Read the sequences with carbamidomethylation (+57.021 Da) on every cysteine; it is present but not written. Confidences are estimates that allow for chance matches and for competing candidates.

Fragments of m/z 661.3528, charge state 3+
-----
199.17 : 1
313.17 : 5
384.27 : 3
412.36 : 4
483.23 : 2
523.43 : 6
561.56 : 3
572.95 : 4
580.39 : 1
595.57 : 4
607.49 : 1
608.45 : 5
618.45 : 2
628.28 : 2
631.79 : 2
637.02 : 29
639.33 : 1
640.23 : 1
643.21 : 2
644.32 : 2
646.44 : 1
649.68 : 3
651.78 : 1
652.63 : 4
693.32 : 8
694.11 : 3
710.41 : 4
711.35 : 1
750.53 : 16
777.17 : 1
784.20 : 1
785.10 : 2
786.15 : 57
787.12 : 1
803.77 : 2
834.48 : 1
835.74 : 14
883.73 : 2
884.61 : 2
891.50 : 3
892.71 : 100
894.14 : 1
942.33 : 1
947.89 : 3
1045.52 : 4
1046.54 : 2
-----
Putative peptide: VVNVANLGAVPSSQDNVHR[Label:13C(6)]
Match confidence: 99%
Alternative assignments: none
Modifications: a heavy SILAC label on R19; Error: -3.6 ppm; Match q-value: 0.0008; Organism: Mus musculus; Residues whose order the peaks leave open: N6-L7, P11-S12, S13-R19
Assigned peaks: 1045.52: y9, 523.43: y9++, 572.95: y10++ +V, 608.45: y11++ +A, 637.02: y12++ +G, 750.53: y14++ +NL, 786.15: y15++ +A, 835.74: y16++ +V, 892.71: y17++ +N, 313.17: b3 +VVN, 412.36: b4 +V, 483.23: b5 +A, 710.41: b7 +NL, 561.56: b12++, 711.35: b7 iso1, 1046.54: y9 iso1

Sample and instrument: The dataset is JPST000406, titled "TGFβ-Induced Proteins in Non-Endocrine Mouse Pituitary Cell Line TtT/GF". Derived from Mus musculus. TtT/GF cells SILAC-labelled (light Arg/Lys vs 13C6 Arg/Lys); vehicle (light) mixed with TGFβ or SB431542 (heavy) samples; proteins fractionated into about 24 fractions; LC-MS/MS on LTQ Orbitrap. Sample conditions: strain: TtT/GF; material: cultured cells; silac mix: vehicle (light) and TGFβ (heavy); fraction: fraction 16. Cleaved with trypsin. Spectra were acquired on LTQ Orbitrap. Fragment tolerance: 0.5 m/z.